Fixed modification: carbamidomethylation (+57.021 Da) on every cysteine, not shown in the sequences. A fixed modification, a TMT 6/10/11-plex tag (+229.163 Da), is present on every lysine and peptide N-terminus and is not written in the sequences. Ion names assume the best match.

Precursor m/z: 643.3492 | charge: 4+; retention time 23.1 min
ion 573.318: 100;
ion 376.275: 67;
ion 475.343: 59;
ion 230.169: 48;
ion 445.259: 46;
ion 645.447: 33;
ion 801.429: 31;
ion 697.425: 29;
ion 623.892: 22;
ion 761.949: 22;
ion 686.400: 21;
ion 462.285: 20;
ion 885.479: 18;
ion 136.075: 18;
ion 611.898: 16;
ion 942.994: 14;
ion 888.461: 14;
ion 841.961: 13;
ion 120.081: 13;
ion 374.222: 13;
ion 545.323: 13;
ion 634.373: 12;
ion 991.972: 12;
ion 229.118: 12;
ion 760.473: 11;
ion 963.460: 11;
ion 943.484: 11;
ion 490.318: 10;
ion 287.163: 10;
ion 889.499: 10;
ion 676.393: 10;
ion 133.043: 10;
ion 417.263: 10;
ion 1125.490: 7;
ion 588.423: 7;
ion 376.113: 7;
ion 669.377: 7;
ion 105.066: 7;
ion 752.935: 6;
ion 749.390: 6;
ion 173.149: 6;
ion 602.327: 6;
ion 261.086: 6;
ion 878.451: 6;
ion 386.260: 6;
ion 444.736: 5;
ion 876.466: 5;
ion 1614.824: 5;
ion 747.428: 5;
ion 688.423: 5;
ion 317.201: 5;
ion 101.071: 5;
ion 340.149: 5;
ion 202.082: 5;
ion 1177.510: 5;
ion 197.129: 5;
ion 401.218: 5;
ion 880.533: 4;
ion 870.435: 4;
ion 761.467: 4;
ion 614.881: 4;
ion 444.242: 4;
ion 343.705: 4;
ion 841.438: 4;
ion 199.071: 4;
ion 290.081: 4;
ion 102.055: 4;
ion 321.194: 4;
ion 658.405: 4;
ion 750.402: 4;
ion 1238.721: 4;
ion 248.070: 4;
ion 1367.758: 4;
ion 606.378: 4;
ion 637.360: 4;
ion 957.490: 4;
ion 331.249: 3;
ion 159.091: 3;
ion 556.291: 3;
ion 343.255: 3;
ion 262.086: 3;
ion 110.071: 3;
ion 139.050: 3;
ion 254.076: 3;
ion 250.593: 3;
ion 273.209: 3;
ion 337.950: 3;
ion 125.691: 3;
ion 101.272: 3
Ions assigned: {"376.28": "y1", "475.34": "y2", "588.42": "y3", "645.45": "y4", "760.47": "y5", "623.89": "y7(2+)", "697.43": "y8(2+)", "761.95": "y9(2+)", "841.96": "y10(2+)", "885.48": "y11(2+)", "942.99": "y12(2+)", "317.20": "b1", "374.22": "b2", "445.26": "b3", "573.32": "b4", "686.40": "b5", "801.43": "b6", "888.46": "b7", "841.44": "b11(2+)", "963.46": "b13(2+)", "991.97": "b14(2+)", "614.88": "y7-18(2+)", "688.42": "y8-18(2+)", "752.94": "y9-18(2+)", "876.47": "y11-18(2+)", "556.29": "b4-17", "669.38": "b5-17", "417.26": "a3", "545.32": "a4", "658.41": "a5", "229.12": "internal LD", "248.07": "internal SC", "262.09": "internal CE-28", "290.08": "internal CE", "634.37": "internal EFK", "101.07": "imm(Q)", "102.06": "imm(E)", "120.08": "imm(F)", "133.04": "imm(C(cam))", "230.17": "tag ion"}
Sequence: SGAQLDSCEFKEDGLVK (near certain, 99%)
Modifications: only the fixed ones; Formula: C103[13C]12H187N24[15N]3O36S; Matched intensity: 72%; Backbone bonds with an ion: 16 of 16; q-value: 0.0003; Observed mass: 2569.368 Da; Order not shown by the fragments: none

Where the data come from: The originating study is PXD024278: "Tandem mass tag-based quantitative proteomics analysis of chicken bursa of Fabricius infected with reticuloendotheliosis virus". Source species: Gallus gallus. Sample details: strain: specific-pathogen-free chicken; material: bursa of Fabricius; fraction: 8. The protease here was trypsin. These are HCD spectra acquired on Q Exactive Plus.